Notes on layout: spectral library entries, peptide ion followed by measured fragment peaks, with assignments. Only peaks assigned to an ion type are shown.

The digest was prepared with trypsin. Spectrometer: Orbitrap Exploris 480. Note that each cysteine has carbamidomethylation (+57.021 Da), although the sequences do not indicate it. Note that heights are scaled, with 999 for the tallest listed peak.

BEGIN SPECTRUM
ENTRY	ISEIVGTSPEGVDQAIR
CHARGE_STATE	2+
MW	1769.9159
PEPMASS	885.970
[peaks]
173.129;101 a2
175.118;318 y1
183.113;152 b2-H2O
201.123;184 b2
243.134;121 internal-EI
312.154;386 b3-H2O
330.166;477 b3
415.255;122 a4
443.249;267 b4
487.296;153 y4
492.752;101 y9++
602.324;149 y5
984.509;573 y9
1071.542;335 y10
1172.584;216 y11
1212.595;141 y12-NH3
1229.619;999 y12
END SPECTRUM
Estimated probability: 99%

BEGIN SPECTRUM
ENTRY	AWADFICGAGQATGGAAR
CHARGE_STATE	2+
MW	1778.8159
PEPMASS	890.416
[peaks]
120.080;352 immonium F
133.041;76 immonium C(cam)
159.091;155 immonium W
175.118;384 y1
230.127;128 a2
258.121;299 b2
334.136;102 internal-ADF
591.252;118 b5
603.317;141 y7
731.371;111 y8
788.397;346 y9
859.439;109 y10
916.450;532 y11
1076.481;999 y12
1189.561;388 y13
1336.629;147 y14
1451.648;153 y15
1522.706;182 y16
END SPECTRUM
Estimated probability: 99%

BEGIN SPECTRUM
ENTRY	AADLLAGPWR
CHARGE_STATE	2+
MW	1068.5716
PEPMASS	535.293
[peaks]
143.080;312 b2
158.092;129 y1-NH3
159.090;350 immonium W
175.118;660 y1
258.107;588 b3
300.153;136 internal-ADL
343.197;128 a4
371.189;133 b4
441.222;97 y3-NH3
458.246;81 y3
498.245;95 y4-NH3
515.270;453 y4
586.305;999 y5
699.390;506 y6
812.483;107 y7
927.504;249 y8
END SPECTRUM
Estimated probability: 99%

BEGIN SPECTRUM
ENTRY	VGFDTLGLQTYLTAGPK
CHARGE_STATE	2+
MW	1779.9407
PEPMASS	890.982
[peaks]
120.080;999 immonium F
129.102;285 a2
136.075;361 immonium Y
147.111;131 y1
155.081;145 internal-GP
157.096;125 b2
226.117;148 internal-AGP
242.149;146 internal-LQ
244.163;179 y2
301.186;212 y3
372.225;190 y4
421.170;149 internal-GFDT
473.269;234 y5
615.311;129 b6-H2O
850.466;137 y8
961.505;147 y9-NH3
978.518;461 y9
1148.634;792 y11
1261.695;274 y12
1477.792;191 y14
END SPECTRUM
Estimated probability: 99%

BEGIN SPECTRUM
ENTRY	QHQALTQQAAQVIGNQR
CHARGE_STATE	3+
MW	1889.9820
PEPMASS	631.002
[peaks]
175.118;999 y1
459.720;226 b8-NH3++
468.245;301 b8++
474.238;572 y4
587.324;944 y5
648.356;292 y12-H2O++
679.346;249 b6
686.390;506 y6
749.408;209 y14++
797.424;237 y7-NH3
814.446;676 y7
885.491;562 y8
956.516;236 y9
1059.539;262 b10-H2O
END SPECTRUM
Estimated probability: 99%